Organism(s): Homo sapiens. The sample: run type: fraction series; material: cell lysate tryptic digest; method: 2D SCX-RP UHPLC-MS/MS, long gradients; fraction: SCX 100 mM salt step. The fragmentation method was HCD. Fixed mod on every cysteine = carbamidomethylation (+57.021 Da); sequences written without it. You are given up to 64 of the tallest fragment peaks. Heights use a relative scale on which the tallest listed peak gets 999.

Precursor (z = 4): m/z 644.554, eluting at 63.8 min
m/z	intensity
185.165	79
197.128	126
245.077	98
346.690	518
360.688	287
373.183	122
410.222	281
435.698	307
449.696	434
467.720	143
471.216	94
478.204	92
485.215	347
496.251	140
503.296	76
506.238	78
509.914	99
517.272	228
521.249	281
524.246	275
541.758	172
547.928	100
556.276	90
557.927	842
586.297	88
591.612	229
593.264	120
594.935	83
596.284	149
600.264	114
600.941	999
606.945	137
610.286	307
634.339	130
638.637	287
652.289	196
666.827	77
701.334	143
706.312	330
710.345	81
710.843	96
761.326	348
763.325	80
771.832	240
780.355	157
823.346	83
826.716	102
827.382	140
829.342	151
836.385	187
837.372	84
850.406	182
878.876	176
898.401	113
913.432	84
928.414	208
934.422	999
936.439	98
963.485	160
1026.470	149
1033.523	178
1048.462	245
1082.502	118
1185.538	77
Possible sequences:
1) PTTSHPVVVDMPEHNPGQMGGTMR (99%)
Formula: C107H171N33O35S3
Explained intensity: 43%
Backbone bonds with an ion: 14 of 23
From protein: CTP synthase 1 (CTPS1, P17812)
Protein positions: 426-449
Labelled peaks: 197.128 (int(PV)), 360.688 (b7 2+), 410.222 (b8 2+), 467.720 (y9 2+), 471.216 (y13 3+), 478.204 (int(PEHN)), 496.251 (a5), 506.238 (b5-H2O), 509.914 (b14 3+), 517.272 (b10 2+), 521.249 (y5), 524.246 (b5), 547.928 (b15 3+), 593.264 (y11 2+), 652.289 (y6), 706.312 (y13 2+), 763.325 (y7-NH3), 771.832 (y14 2+), 780.355 (y7), 826.716 (y23 3+), 829.342 (y15 2+), 837.372 (y8), 878.876 (y16 2+), 928.414 (y17 2+), 934.422 (y9), 1026.470 (y19 2+), 1033.523 (b10), 1048.462 (y10), 1185.538 (y11)